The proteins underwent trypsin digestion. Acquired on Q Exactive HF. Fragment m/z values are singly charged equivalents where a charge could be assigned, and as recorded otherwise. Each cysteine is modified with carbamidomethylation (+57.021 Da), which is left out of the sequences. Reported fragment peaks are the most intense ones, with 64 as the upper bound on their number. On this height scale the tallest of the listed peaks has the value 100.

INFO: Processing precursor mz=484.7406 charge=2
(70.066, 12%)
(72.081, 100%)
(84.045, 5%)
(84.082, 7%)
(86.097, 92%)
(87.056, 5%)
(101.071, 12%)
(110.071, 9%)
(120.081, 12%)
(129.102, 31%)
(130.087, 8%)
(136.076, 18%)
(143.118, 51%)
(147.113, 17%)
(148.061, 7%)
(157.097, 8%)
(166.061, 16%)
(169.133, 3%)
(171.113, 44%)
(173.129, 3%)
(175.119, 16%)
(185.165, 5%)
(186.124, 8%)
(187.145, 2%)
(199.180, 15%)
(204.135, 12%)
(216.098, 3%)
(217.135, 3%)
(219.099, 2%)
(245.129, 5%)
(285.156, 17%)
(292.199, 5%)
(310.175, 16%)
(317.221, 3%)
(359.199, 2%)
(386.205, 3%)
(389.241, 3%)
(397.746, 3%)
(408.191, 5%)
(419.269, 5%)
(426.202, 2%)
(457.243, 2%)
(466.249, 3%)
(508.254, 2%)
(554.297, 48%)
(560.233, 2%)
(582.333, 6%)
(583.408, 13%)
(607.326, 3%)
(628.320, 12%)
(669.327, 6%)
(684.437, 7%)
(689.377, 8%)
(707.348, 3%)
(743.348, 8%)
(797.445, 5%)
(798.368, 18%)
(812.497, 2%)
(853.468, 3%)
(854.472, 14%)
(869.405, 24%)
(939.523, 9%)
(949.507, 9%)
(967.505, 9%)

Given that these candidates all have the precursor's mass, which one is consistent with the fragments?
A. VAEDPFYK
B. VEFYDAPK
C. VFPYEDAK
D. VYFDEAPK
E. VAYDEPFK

A = VAEDPFYK. Matched fragment ions of the b and y series: 8 for A, 2 for B, 2 for C, 2 for D and 4 for E.

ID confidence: 0.99
Assigned peaks: {"70.066": "Imm-P", "72.081": "Imm-V", "84.045": "Imm-E-H2O", "84.082": "Imm-K-NH3", "120.081": "Imm-F", "129.102": "y1-H2O", "130.087": "y1-NH3", "136.076": "Imm-Y", "143.118": "a2", "147.113": "y1", "171.113": "b2", "217.135": "internal-PF-CO", "245.129": "internal-PF", "310.175": "y2", "408.191": "internal-PFY", "426.202": "y7-H2O(2+)", "457.243": "y3", "554.297": "y4", "669.327": "y5", "798.368": "y6", "869.405": "y7"}